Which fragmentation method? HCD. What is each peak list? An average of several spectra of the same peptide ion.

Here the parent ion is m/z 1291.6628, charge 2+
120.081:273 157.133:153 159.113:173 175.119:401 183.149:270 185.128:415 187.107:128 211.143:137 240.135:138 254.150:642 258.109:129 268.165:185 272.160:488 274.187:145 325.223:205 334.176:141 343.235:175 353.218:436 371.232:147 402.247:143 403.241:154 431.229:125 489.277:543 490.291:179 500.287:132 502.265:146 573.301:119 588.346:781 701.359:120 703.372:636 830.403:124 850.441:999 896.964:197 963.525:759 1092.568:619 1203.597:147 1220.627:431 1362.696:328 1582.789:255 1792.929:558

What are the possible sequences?
HHGM(ox)VIVPIGYAAQELFDVSQVR
Estimated probability: 0.95
Alternatives: none in contention

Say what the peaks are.
* 175.119 = y1 +R
* 274.187 = y2 +V
* 402.247 = y3 +Q
* 489.277 = y4 +S
* 588.346 = y5 +V
* 703.372 = y6 +D
* 850.441 = y7 +F
* 963.525 = y8 +L
* 1092.568 = y9 +E
* 1582.789 = y14
* 1792.929 = y16 +PI
* 896.964 = y16 2+
* 1220.627 = b11
* 1362.696 = b13 +AA
* 1203.597 = y10-NH3
* 159.113 = internal VS-CO
* 183.149 = internal PI-CO
* 187.107 = internal VS
* 211.143 = internal PI
* 258.109 = internal QE
* 268.165 = internal PIG
* 334.176 = internal IGY
* 431.229 = internal PIGY
* 502.265 = internal PIGYA
* 573.301 = internal PIGYAA
* 120.081 = immonium F